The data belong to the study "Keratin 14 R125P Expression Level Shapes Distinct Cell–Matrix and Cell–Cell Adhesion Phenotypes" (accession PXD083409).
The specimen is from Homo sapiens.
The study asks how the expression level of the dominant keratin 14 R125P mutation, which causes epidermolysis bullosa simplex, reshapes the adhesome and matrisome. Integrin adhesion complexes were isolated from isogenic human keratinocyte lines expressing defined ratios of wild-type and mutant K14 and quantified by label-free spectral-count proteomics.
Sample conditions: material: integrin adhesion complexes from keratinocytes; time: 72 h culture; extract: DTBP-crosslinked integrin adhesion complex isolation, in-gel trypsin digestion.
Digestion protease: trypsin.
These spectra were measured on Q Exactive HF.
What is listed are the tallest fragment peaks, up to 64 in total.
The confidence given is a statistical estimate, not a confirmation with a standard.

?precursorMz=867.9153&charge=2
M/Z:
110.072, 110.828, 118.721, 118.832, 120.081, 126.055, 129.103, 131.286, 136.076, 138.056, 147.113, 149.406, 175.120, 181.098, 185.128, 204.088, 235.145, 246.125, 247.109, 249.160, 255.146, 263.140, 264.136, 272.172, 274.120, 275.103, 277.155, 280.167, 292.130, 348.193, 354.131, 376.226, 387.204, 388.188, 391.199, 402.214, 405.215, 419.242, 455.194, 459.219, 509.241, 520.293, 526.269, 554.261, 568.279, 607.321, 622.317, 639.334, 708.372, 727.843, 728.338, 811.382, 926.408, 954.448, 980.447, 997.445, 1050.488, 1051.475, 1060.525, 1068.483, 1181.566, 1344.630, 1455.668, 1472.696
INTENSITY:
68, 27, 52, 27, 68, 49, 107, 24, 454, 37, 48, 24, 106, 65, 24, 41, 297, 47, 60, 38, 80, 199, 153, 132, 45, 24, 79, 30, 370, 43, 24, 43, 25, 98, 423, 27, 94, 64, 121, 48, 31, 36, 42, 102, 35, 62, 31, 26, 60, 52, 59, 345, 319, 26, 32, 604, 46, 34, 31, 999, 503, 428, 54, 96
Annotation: y(1) (175.120), y(2) (272.172), y(3) (419.242), y(4) (520.293), y(5) (607.321), y(6) (708.372), y(7) (811.382), y(8) (926.408), y(9) (997.445), y(10) (1068.483), y(11) (1181.566), y(12) (1344.630), y(13) (1472.696), b(2) (263.140), b(3) (391.199), b(4) (554.261), y(2)-NH3 (255.146), y(3)-NH3 (402.214), y(8)-NH3++ (455.194), y(13)-NH3 (1455.668), y(13)-H2O++ (727.843), y(13)-NH3++ (728.338), a(2) (235.145), a(4) (526.269), internal-LA (185.128), internal-YL-CO (249.160), internal-YQ-CO (264.136), internal-YL (277.155), internal-YQ (292.130), internal-YLA (348.193), internal-QYL (405.215), internal-YQYL (568.279), immonium F (120.081), immonium Y (136.076)
Hits: {"VYQYLAADCTSTFPR": 0.99}
Chemical formula: C78H115N19O24S
Theoretical neutral mass: 1733.8083 Da